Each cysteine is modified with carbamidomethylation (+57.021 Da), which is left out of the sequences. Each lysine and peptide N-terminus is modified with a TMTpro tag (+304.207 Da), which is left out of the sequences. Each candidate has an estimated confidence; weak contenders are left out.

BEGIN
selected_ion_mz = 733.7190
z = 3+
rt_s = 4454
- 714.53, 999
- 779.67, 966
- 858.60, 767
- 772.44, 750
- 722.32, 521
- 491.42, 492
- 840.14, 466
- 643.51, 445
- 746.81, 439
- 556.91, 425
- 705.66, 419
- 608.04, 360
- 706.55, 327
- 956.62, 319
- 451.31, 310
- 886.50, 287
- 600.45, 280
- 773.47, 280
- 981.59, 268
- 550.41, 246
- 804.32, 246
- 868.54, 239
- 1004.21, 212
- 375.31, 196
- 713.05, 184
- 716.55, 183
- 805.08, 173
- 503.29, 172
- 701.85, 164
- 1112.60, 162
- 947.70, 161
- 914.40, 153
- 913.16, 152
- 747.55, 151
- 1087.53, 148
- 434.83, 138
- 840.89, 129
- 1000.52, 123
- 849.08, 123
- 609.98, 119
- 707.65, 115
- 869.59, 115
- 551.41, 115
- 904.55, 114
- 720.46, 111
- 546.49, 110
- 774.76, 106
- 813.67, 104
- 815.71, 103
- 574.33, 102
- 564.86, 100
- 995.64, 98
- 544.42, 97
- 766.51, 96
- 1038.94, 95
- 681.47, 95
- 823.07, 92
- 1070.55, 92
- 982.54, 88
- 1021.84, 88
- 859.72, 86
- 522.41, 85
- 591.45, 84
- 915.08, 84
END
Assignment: GTLEYLMSNNPTAQSLR (99%)
Modifications: only the fixed ones
Share of listed intensity explained: 40%
Cleavages seen: 10 of 16
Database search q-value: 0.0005
Species: Homo sapiens
What each peak is:
375.31  y3 +SLR
503.29  y4 +Q
574.33  y5 +A
772.44  y7 +PT
886.50  y8 +N
1000.52  y9 +N
1087.53  y10 +S
544.42  y10^2
609.98  y11^2 +M
868.54  b5
981.59  b6 +L
1112.60  b7 +M
600.45  b8^2 +S
714.53  b10^2 +NN
813.67  b12^2 +PT
849.08  b13^2 +A
913.16  b14^2 +Q
956.62  b15^2 +S
840.14  b13-H2O^2
947.70  b15-H2O^2
1004.21  b16-H2O^2
773.47  y7 isotope
869.59  b5 isotope
982.54  b6 isotope

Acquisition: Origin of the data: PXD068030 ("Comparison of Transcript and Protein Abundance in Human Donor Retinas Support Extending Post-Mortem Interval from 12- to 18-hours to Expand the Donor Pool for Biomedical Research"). The sample was taken from Homo sapiens. Recorded for this sample: material: retina (macular punch inferior to fovea); mixed in multiplex: post-mortem interval 12 h and 18 h, 7 donors; fraction: high pH fraction 30% acetonitrile. Enzyme used for proteolysis: trypsin. Setup: Orbitrap Eclipse, CID. Low-resolution MS/MS; allow 0.5 m/z on fragment masses.